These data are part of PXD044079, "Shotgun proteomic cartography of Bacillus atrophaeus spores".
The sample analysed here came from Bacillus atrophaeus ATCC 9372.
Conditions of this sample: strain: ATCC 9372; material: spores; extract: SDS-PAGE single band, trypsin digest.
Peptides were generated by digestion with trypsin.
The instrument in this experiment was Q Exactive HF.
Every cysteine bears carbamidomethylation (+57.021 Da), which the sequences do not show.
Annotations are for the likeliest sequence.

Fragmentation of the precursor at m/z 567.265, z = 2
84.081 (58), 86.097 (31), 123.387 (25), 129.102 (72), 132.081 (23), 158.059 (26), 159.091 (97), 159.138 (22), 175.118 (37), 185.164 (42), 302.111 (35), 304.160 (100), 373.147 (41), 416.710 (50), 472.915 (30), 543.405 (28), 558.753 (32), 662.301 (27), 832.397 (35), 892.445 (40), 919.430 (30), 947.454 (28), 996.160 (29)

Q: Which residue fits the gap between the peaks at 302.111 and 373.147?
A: With a residue mass of 71.037, alanine (A) matches the gap of 71.036.

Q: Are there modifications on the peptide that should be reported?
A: No, nothing to report.

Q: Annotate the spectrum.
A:
84.081  imm K-NH3
159.091  imm W
175.118  y1
302.111  b2
304.160  y2
373.147  b3
416.710  y7^2
558.753  precursor-NH3^2
662.301  y5

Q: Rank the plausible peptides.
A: WDAVDKDER
Confidence in the match: 0.99

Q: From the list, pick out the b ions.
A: b2 and b3.

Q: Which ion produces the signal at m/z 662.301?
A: It is y5 at m/z 662.301: the last 5 residues (DKDER), charge 1+.